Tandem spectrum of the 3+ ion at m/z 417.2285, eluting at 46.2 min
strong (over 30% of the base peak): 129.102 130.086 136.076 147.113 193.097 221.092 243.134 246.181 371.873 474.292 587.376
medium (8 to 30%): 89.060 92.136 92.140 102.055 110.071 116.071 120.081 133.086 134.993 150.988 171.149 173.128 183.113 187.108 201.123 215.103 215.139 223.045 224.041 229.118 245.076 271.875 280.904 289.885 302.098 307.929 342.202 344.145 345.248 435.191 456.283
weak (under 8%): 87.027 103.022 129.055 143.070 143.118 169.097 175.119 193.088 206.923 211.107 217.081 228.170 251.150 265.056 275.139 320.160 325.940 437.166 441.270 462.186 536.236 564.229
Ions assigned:
immonium E: 102.06
y1-H2O: 129.10
y1-NH3: 130.09
immonium Y: 136.08
y1: 147.11
y3(2+): 173.13
int(VD-CO): 187.11
a2: 193.10
int(EV-CO): 201.12
int(EV-H2O): 211.11
int(VD): 215.10
int(LE-CO): 215.14
int(DE-CO): 217.08
b2: 221.09
y2-H2O: 228.17
int(EV): 229.12
int(LE): 243.13
int(DE): 245.08
y2: 246.18
b3: 320.16
int(EVL): 342.20
int(VDE): 344.15
y3: 345.25
b4: 435.19
int(VLEV): 441.27
y4-H2O: 456.28
y4: 474.29
a5: 536.24
b5: 564.23
y5: 587.38
Suggested sequence: GYVDEVLEVVK, 0.99
Calculated mass: 1248.6602 Da
Mass error: +2.8 ppm
Taxon: Roseburia intestinalis
Precursor neutral mass: 1248.664 Da
Stretches of unproven order: G1-Y2

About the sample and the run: Organism of origin: Roseburia intestinalis L1-82. The sample: strain: L1-82; genome: PRJNA30005; medium: YCFA with 0.5% acetylated galactoglucomannan; time: mid-exponential phase. The protease used was trypsin. Recorded with HCD fragmentation (instrument: Q Exactive).